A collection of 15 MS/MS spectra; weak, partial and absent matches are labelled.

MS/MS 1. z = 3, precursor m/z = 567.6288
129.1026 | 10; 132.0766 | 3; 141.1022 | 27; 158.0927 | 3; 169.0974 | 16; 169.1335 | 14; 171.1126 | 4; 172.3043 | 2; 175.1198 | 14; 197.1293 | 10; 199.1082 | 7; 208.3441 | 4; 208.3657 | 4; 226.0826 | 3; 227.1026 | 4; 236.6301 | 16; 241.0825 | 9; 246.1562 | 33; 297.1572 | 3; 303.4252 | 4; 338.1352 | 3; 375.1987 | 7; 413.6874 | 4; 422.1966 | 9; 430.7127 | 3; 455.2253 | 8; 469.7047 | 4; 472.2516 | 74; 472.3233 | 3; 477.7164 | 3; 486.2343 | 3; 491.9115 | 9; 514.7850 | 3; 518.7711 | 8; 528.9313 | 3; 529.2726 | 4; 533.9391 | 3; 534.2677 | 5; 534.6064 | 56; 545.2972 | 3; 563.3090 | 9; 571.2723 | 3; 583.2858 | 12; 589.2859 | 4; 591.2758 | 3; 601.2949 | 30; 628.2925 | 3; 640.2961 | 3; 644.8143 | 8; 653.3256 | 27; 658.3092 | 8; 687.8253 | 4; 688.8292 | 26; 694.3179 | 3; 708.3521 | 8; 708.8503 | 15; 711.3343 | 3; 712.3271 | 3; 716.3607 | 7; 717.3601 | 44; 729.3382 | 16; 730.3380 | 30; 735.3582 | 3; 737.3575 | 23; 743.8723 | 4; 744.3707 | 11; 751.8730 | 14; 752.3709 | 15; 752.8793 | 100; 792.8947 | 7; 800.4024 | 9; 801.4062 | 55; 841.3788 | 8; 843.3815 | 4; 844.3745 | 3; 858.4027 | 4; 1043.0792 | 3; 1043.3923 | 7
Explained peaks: {"y1-H2O": 129.10, "a2": 169.13, "b2": 197.13, "internal-PAQ": 297.16, "internal-ESVR": 472.25, "y13+++": 534.61, "y8++": 545.30, "y4": 591.28, "y9-NH3++": 601.29, "y10-NH3++": 644.81, "y10++": 653.33, "y11-H2O++": 708.35, "y11-NH3++": 708.85, "y11++": 717.36, "y5-NH3": 730.34, "y12-H2O++": 743.87, "y12-NH3++": 744.37, "y12++": 752.88, "y13-NH3++": 792.89, "y13++": 801.41}
ID: VPAQSESVRRPW(+31.99)EK, 0.35

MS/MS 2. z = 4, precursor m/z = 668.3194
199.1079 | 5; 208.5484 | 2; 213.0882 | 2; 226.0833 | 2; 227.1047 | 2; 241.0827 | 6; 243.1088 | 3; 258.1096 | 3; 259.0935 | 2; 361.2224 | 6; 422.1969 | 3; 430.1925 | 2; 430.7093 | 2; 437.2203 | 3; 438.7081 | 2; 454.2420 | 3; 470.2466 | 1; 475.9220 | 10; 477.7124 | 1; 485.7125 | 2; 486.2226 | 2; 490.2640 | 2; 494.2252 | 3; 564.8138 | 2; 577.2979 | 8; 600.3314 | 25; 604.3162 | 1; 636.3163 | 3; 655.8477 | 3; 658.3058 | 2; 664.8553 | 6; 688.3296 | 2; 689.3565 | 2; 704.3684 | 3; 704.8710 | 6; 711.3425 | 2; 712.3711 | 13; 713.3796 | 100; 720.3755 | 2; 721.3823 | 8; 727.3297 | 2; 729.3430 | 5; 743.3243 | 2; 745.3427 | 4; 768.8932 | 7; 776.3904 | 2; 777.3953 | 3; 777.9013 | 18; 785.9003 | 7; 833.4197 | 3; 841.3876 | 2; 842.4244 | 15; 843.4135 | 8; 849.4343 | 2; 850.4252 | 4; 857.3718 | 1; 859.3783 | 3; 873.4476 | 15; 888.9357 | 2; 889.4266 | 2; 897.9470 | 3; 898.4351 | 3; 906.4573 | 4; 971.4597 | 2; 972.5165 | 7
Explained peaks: nothing assigned
ID: none found

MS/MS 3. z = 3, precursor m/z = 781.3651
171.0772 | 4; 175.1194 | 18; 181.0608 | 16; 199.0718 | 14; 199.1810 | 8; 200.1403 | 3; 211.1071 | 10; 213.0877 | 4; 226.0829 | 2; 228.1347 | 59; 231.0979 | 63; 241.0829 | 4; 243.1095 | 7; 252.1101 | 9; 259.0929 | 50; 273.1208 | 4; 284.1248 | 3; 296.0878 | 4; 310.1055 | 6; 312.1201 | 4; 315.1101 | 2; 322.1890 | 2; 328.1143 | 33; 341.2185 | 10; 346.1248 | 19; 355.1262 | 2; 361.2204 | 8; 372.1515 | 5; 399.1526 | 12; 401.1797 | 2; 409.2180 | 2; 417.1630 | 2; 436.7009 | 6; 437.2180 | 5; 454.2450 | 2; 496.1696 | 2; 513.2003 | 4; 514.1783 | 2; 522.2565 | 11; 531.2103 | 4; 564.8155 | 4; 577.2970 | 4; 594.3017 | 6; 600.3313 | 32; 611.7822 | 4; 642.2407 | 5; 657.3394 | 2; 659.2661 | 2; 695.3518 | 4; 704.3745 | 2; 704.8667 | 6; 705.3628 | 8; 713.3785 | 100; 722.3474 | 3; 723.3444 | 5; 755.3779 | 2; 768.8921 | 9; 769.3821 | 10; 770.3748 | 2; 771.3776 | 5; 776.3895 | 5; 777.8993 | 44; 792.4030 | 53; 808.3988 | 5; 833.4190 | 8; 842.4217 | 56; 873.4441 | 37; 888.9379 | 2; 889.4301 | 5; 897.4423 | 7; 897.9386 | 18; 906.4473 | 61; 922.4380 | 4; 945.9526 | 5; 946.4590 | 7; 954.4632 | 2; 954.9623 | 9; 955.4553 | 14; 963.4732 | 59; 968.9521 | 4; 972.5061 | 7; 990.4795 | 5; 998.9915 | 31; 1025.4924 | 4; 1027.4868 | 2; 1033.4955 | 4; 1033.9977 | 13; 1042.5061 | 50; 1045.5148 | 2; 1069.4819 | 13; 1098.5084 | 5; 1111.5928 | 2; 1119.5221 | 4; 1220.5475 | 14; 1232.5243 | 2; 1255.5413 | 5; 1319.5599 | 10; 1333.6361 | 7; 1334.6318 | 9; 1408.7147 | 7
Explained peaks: nothing assigned
ID: no confident match

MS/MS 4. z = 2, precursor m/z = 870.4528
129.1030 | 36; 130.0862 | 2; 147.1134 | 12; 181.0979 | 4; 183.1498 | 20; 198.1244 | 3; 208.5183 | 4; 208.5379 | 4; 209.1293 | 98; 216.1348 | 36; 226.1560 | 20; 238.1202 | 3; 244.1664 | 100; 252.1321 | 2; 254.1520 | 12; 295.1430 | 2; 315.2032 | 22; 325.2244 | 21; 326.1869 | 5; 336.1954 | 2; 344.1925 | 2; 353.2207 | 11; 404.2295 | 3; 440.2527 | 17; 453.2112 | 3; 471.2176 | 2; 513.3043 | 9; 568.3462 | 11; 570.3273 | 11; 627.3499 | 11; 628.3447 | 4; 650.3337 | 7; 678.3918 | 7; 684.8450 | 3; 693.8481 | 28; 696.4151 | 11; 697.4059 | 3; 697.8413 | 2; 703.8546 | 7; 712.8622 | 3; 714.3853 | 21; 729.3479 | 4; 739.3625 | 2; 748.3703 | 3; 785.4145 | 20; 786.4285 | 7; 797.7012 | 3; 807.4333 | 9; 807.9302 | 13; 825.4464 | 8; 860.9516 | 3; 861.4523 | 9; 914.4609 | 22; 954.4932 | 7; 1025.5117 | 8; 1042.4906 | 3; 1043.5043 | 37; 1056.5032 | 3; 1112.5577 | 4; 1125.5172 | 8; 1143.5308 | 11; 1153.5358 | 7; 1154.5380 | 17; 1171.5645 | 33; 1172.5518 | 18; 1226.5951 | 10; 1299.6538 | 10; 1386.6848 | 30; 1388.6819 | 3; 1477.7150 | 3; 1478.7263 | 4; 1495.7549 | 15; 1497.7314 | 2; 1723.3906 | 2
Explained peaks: nothing assigned
ID: no peptide assigned

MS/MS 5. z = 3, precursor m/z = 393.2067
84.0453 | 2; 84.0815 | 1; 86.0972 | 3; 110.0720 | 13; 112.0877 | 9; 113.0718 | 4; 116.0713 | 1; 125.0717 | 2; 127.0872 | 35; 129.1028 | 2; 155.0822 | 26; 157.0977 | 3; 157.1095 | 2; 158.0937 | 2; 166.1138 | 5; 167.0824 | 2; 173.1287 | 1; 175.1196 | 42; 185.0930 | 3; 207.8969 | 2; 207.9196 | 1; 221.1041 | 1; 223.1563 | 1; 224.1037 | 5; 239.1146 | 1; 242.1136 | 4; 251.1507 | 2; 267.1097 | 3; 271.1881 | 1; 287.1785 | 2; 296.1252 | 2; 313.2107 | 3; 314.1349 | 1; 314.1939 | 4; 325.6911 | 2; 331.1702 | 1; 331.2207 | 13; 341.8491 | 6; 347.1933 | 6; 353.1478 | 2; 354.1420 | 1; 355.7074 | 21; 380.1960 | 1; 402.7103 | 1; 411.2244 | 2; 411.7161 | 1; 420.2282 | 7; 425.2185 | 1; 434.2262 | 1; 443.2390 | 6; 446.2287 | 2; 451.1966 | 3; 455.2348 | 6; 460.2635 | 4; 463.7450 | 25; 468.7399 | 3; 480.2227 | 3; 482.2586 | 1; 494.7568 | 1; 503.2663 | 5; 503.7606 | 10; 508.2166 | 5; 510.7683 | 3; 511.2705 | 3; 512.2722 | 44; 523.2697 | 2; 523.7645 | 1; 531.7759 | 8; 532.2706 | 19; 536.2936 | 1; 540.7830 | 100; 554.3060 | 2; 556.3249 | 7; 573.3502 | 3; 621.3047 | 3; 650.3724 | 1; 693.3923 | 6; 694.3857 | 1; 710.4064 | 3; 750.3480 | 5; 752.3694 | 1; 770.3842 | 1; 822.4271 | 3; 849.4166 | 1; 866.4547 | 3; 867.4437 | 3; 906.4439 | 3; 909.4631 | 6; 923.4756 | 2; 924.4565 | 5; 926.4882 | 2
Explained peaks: {"Imm-E-H2O": 84.05, "Imm-L/I": 86.10, "Imm-H": 110.07, "Imm-R-NH3": 112.09, "a2": 127.09, "b2": 155.08, "internal-PS-CO": 157.10, "y1-H2O": 157.11, "y1-NH3": 158.09, "y2++": 166.11, "internal-PS-H2O": 167.08, "y1": 175.12, "internal-PS": 185.09, "internal-HI-CO": 223.16, "internal-GPS-H2O": 224.10, "internal-EH-CO": 239.11, "internal-GPS": 242.11, "internal-HI": 251.15, "internal-EH": 267.11, "y4++": 287.18, "internal-PSE-H2O": 296.13, "y2-H2O": 313.21, "internal-PSE": 314.13, "y2-NH3": 314.19, "y2": 331.22, "y8+++": 341.85, "y5-NH3++": 347.19, "internal-SEH": 354.14, "y5++": 355.71, "internal-EHI": 380.20, "y6-H2O++": 411.22, "y6-NH3++": 411.72, "y6++": 420.23, "y3-NH3": 443.24, "internal-PSEH": 451.20, "y7-NH3++": 455.23, "y3": 460.26, "y7++": 463.75, "y8-H2O++": 503.27, "y8-NH3++": 503.76, "y8++": 512.27, "y9-H2O++": 531.78, "y9-NH3++": 532.27, "internal-HIER": 536.29, "y9++": 540.78, "y4-NH3": 556.32, "y4": 573.35, "y5": 710.41, "y6-NH3": 822.43, "y7-NH3": 909.46, "y7": 926.49}
ID: PGPSEHIERR, 0.99
Chemical formula: C49H80N18O16

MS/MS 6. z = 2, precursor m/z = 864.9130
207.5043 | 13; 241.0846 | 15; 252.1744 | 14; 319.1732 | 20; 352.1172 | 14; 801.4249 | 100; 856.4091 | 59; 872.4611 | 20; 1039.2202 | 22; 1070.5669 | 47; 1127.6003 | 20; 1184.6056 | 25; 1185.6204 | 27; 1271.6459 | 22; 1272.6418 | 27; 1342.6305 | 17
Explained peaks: {"b2-NH3": 241.08, "y3": 319.17, "y7": 801.42, "prec-NH3++": 856.41, "y8": 872.46, "y10": 1070.57, "y11": 1127.60, "y12": 1184.61, "y13": 1271.65, "y13 13C": 1272.64}
ID: QEEASGGPTAPK(+57.02)AESGR, 0.20 or QEEASGGPTAPKAE(+57.02)SGR, 0.20
Too few site-determining ions to place the modification firmly.

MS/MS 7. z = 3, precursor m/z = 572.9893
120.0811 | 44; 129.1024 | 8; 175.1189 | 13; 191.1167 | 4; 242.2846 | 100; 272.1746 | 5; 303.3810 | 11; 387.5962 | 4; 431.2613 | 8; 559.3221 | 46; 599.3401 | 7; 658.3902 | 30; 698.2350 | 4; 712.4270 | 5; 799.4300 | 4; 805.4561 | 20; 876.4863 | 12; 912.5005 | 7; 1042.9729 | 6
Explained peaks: {"Imm-F": 120.08, "y1": 175.12, "y3": 431.26, "y4": 559.32, "b5": 599.34, "y5": 658.39, "b6": 712.43, "y6": 805.46, "y7": 876.49, "b8": 912.50}
ID: VKEEIIEAFVQE(+14.02)LR, 0.85
Chemical formula: C78H129N19O24

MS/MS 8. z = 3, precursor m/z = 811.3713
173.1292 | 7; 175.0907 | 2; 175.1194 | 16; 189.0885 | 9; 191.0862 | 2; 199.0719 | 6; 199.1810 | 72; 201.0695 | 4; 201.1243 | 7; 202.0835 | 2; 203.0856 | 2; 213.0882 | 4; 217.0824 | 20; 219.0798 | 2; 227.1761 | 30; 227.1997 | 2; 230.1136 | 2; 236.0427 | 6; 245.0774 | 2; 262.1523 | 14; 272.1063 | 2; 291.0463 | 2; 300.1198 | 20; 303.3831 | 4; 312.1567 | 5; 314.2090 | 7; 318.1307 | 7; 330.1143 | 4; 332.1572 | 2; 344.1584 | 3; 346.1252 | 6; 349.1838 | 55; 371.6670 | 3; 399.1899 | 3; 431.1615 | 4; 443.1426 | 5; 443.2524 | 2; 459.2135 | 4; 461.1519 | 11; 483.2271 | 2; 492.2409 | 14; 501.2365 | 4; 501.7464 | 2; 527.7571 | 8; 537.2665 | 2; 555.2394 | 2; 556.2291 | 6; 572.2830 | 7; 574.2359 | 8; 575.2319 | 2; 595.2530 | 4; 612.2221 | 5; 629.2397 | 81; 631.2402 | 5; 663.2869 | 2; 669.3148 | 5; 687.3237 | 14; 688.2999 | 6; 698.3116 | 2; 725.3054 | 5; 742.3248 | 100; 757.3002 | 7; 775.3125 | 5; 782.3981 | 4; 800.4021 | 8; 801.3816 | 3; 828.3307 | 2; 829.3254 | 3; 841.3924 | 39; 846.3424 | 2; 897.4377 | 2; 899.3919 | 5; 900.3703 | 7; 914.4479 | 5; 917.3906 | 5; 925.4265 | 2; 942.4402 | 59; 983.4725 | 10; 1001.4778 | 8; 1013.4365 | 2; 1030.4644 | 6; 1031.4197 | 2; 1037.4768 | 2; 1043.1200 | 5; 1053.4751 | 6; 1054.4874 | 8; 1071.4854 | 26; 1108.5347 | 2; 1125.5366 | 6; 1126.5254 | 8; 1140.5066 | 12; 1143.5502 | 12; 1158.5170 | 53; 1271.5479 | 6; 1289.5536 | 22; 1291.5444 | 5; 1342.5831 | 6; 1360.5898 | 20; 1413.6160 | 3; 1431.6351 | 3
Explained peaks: nothing assigned
ID: unassigned

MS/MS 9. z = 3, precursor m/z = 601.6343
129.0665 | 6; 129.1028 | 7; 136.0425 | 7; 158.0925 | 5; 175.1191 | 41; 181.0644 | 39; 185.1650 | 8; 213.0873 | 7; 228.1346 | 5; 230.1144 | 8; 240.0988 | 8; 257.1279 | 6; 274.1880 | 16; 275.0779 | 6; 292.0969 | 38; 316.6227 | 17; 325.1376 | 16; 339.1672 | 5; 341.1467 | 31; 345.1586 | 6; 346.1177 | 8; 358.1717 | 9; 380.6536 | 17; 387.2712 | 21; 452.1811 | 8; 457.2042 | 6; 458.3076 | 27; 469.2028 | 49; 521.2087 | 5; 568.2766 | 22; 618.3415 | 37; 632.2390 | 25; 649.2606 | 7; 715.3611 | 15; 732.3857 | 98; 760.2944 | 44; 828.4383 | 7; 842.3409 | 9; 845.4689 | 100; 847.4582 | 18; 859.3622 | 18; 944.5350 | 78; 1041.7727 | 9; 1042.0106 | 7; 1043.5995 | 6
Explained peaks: {"y1-NH3": 158.09, "y1": 175.12, "internal-QV": 228.13, "y2": 274.19, "internal-C(+57.02)AI": 345.16, "internal-NC(+57.02)A": 346.12, "y3": 387.27, "y4": 458.31, "y5": 618.34, "b5": 632.24, "y6-NH3": 715.36, "y6": 732.39, "b6": 760.29, "y14++": 828.44, "b7-NH3": 842.34, "y7": 845.47, "b7": 859.36, "y8": 944.54, "y9": 1043.60}
ID: M(+15.99)QP(+15.99)DQQVVINC(+57.02)AIVR, 0.35

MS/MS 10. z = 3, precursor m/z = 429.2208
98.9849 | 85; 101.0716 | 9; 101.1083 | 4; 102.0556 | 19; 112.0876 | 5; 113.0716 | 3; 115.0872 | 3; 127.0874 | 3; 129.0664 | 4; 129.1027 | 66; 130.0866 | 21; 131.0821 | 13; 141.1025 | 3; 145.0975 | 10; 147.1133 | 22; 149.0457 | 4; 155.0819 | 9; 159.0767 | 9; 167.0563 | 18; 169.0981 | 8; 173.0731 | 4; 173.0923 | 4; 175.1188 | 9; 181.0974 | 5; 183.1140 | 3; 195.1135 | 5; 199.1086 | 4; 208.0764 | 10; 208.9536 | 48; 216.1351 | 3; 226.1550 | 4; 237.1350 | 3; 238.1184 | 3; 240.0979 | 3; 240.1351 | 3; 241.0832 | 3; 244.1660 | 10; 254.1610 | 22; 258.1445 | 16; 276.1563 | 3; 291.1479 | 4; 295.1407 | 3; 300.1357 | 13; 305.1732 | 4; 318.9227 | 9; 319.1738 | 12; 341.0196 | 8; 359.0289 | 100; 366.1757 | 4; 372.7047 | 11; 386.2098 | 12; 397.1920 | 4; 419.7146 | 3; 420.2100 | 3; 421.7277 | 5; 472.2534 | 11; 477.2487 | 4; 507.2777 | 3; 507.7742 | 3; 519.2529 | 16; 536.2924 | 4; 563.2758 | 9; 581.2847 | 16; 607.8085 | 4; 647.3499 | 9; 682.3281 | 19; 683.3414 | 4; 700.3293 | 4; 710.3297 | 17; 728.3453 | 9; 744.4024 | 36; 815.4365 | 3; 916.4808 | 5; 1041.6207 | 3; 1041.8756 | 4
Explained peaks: {"Imm-K": 101.11, "Imm-E": 102.06, "Imm-R-NH3": 112.09, "a2": 131.08, "b2": 159.08, "y1": 175.12, "y3": 319.17, "y7++": 372.70, "y10++": 507.28, "y5": 519.25, "y13++": 607.81, "y6": 647.35, "y7": 744.40, "y8": 815.44, "y9": 916.48}
ID: ASGGPTAPKAESGR, 0.99
Chemical formula: C52H88N18O20

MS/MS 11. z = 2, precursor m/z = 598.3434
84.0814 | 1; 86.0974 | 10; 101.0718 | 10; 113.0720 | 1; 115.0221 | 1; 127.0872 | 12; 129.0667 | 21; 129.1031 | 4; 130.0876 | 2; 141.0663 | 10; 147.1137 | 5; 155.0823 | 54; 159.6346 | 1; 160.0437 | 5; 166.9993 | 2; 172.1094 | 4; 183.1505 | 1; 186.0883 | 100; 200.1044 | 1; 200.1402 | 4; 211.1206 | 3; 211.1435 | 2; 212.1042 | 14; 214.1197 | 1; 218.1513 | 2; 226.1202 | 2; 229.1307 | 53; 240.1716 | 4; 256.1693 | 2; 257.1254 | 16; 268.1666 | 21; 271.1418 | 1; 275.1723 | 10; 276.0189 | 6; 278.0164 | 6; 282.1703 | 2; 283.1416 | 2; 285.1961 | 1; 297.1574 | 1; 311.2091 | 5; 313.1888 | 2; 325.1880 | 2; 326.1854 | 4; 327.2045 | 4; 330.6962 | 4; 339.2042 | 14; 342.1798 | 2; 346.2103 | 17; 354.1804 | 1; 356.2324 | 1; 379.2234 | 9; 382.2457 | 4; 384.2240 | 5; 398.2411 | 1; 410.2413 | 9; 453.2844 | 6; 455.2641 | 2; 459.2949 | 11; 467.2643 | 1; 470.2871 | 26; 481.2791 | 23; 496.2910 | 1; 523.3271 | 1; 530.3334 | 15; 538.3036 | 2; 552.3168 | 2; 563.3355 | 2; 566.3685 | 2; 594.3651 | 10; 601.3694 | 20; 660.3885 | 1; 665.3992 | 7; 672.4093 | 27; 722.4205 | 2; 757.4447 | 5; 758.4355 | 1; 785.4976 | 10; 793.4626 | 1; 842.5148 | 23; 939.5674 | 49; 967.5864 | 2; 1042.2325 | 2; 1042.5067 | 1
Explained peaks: nothing assigned
ID: no reliable match

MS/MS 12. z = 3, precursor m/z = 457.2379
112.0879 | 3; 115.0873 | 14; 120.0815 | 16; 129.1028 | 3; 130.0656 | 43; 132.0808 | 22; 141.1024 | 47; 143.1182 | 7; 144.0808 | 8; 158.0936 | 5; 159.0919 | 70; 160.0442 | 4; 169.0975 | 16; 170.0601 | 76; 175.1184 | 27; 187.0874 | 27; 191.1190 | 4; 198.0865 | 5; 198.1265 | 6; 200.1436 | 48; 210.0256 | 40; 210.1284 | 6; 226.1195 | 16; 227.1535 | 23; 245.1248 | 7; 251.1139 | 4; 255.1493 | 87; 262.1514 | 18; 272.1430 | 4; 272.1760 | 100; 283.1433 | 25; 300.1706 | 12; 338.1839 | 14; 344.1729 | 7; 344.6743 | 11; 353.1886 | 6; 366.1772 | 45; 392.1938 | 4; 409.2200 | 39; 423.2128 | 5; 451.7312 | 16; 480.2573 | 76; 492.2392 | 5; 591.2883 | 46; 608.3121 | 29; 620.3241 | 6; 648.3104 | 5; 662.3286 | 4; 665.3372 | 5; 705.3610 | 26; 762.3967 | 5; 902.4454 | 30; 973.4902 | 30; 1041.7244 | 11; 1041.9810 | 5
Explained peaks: {"Imm-R-NH3": 112.09, "Imm-F": 120.08, "internal-PA-CO": 141.10, "y1-NH3": 158.09, "Imm-W": 159.09, "internal-PA": 169.10, "y1": 175.12, "internal-GT(-18.01)G": 198.09, "internal-PQ": 226.12, "y2-NH3": 245.12, "y2": 262.15, "a2": 272.18, "b2": 300.17, "y6-NH3++": 344.67, "y6++": 353.19, "internal-T(-18.01)GPQ": 366.18, "y3-NH3": 392.19, "y3": 409.22, "y8++": 423.21, "y9++": 451.73, "y4": 480.26, "y5-NH3": 591.29, "b6": 608.31, "b7": 665.34, "y6": 705.36, "b8": 762.40, "y9": 902.45, "y10": 973.49}
ID: WLPAGT(-18.01)GPQAFSR, 0.90
Chemical formula: C64H92N18O16

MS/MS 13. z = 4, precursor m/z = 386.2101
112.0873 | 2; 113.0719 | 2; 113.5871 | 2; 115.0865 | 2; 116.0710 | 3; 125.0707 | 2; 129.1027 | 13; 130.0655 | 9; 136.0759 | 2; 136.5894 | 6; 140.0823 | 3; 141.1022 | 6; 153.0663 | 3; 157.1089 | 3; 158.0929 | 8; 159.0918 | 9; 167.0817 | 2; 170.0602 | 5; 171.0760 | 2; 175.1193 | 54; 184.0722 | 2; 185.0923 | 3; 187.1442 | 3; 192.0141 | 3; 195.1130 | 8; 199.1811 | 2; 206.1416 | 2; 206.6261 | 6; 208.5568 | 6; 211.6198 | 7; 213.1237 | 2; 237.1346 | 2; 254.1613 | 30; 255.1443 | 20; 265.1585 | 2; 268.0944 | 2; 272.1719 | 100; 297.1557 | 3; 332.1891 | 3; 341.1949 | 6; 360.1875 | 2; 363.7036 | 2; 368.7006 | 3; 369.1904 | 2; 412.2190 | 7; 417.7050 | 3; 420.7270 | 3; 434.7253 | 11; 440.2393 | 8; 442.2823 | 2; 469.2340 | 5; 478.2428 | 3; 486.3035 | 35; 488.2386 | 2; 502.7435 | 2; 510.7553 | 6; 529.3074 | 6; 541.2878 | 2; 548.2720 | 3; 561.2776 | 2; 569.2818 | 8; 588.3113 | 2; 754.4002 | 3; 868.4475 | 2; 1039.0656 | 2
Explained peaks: {"Imm-R-NH3": 112.09, "y2++": 136.59, "y1-H2O": 157.11, "y1-NH3": 158.09, "Imm-W": 159.09, "y1": 175.12, "b3-H2O++": 211.62, "b2-NH3": 237.13, "b2": 254.16, "y2-NH3": 255.14, "y2": 272.17, "b5-H2O++": 368.70, "b5-NH3++": 369.19, "b6++": 434.73, "b3": 440.24, "b7-H2O++": 469.23, "b7++": 478.24, "y4": 486.30, "a4": 541.29, "b4": 569.28, "b5": 754.40, "b6": 868.45}
ID: RPWEK(+57.02)NSTTLPR, 0.70

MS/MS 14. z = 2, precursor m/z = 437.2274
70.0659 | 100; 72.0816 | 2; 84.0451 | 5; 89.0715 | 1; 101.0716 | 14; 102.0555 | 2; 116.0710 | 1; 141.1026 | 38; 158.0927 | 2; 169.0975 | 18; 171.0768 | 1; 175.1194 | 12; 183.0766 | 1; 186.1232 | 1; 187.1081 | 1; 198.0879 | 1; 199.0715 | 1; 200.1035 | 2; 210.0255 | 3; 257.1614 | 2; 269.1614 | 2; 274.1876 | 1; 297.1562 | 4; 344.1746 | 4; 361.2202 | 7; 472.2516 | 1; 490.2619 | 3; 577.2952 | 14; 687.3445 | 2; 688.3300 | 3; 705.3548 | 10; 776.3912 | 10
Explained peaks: {"Imm-P": 70.07, "Imm-V": 72.08, "Imm-E-H2O": 84.05, "Imm-Q": 101.07, "Imm-E": 102.06, "a2": 141.10, "y1-NH3": 158.09, "b2": 169.10, "y1": 175.12, "internal-SV": 187.11, "internal-AQ": 200.10, "y2-NH3": 257.16, "a3": 269.16, "y2": 274.19, "b3": 297.16, "y6-H2O++": 344.17, "y3": 361.22, "y4-H2O": 472.25, "y4": 490.26, "y5": 577.30, "y6-H2O": 687.34, "y6-NH3": 688.33, "y6": 705.35, "y7": 776.39}
ID: PAQSESVR, 0.90
Chemical formula: C35H60N12O14

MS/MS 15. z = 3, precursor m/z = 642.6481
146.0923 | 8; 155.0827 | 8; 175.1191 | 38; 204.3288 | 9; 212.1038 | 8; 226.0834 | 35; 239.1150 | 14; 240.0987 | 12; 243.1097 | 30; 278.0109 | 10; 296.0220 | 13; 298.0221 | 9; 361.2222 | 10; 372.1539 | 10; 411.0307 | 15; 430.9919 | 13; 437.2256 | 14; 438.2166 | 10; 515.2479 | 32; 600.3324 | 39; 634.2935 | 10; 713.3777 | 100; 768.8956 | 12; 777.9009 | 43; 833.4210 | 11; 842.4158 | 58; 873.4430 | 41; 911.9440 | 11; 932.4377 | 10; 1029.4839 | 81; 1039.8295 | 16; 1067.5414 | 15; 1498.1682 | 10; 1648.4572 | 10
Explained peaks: {"y1": 175.12, "b2-NH3": 226.08, "b2": 243.11, "y3": 361.22, "b3": 372.15, "y8++": 437.23, "y11++": 600.33, "y13++": 713.38, "y14-H2O++": 768.90, "y14++": 777.90, "y15-H2O++": 833.42, "y15++": 842.42, "y8": 873.44}
ID: NQEEPEARVPAQSESVR, 0.90
Chemical formula: C78H128N26O31

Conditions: Species: Homo sapiens. Experimental condition: strain: HEK293; material: immunoprecipitated Myc-VASP gel band; genotype: overexpression of Myc-tagged human VASP; treatment: MG-132; dose: 10 µM; time: 1 h; extract: Myc immunoprecipitation. The digest was prepared with trypsin. The peptide ions were fragmented by HCD; the mass spectrometer was Q Exactive HF.